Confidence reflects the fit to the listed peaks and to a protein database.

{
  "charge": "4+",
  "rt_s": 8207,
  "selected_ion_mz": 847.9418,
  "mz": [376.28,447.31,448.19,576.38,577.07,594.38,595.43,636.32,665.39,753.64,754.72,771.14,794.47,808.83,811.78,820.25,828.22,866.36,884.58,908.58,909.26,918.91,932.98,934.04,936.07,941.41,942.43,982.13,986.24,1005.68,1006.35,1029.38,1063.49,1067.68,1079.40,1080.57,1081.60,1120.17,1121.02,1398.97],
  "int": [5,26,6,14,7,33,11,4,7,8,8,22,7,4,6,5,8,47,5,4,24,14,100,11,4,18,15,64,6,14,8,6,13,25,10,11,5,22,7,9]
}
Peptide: (ac)-M(ox)DEMATTQISK(tmt)DELDELK(tmt)EAFAK(tmt) (prob. 55%) / (ac)-MDEM(ox)ATTQISK(tmt)DELDELK(tmt)EAFAK(tmt) (prob. 40%)
These differ only in where the modification sits.
Neutral mass: 3387.738 Da
Identified fragments (top candidate): 376.28 is y1; 447.31 is y2; 448.19 is y2 isotope; 576.38 is y3-H2O or y6²⁺; 594.38 is y3; 595.43 is y3 isotope; 636.32 is b5; 665.39 is y4; 771.14 is y14³⁺; 794.47 is y5; 808.83 is y15³⁺; 884.58 is b13²⁺; 918.91 is y18³⁺; 941.41 is b14²⁺; 986.24 is y20³⁺; 1067.68 is y22³⁺; 1079.40 is b9

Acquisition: Sampled organism(s): Homo sapiens. Sample conditions: fraction: 2. Protein cleavage by trypsin. MS2 spectra: CID, acquired on Orbitrap Fusion Lumos. Fragment masses are of low resolution, good to about 0.5 m/z.